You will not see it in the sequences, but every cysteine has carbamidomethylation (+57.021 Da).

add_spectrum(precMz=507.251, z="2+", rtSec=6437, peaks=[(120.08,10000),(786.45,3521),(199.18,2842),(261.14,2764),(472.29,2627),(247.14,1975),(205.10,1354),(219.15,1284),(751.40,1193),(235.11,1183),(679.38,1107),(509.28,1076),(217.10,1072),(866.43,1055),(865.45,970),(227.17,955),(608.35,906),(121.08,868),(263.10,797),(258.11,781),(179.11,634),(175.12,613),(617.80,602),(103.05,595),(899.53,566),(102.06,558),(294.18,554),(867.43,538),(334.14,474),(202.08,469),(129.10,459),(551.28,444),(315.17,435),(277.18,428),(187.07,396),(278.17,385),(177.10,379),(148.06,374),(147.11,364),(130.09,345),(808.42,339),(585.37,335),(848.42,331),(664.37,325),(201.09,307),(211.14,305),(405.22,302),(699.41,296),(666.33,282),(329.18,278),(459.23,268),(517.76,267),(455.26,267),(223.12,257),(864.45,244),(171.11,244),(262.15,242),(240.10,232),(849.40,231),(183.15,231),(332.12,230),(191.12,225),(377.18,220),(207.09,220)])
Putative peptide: FDSLQEFK
Estimated confidence: secure
Modifications: none
Elemental formula: C47H68N10O15
Explained intensity: 34%
Species: Physcomitrium patens
Stretches of unproven order: Q5-E6
Explained peaks: imm(F) (120.08), y6 (751.40), a2 (235.11), y7 (866.43), b2 (263.10), imm(E) (102.06), y2 (294.18), y1-H2O (129.10), y4 (551.28), y1 (147.11), y1-NH3 (130.09), y7-H2O (848.42), y5 (664.37), y3-H2O (405.22), int(SLQ) (329.18), y7-NH3 (849.40), b3-H2O (332.12)

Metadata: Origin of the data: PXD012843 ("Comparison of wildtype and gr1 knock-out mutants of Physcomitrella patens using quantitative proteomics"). The sample derives from Physcomitrium patens. Sample details: material: protonema; treatment: low light; mixed genotypes: wild type background (plastid roGFP2 sensor line) and gr1 knockout. Peptides were generated by digestion with trypsin. Setup: Q Exactive, HCD.